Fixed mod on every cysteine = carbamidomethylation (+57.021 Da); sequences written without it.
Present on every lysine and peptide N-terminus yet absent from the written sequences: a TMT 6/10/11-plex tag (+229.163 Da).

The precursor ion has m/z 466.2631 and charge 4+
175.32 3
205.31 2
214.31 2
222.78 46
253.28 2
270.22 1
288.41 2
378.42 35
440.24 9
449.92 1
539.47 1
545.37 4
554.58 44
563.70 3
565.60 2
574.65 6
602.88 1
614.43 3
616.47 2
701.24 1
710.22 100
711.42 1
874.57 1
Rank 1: ISDAVAALDPVDLRR plus a sodium ion in place of a proton (+21.982 Da), site not determined
Assignment confidence: 40%
Alternatives: none in contention
Peak labels: y1 +R 175.32 | y3²⁺ +LR 222.78 | y6²⁺ +PVD 378.42 | y10²⁺ 574.65 | y12³⁺ +AV 440.24 | b3 +ISD 545.37 | b4 +A 616.47 | b9²⁺ 554.58 | b12²⁺ +PVD 710.22

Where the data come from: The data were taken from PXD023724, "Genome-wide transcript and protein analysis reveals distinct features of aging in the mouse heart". Sample species: Mus musculus. Sample details: strain: Diversity Outbred; material: heart; mixed in run: 10 mice of ages 6, 12 and 18 months, both sexes. Proteins were subjected to digestion with trypsin. The peptide ions were fragmented by CID; the mass spectrometer was Orbitrap Fusion. MS2 resolution: low (0.5 m/z tolerance).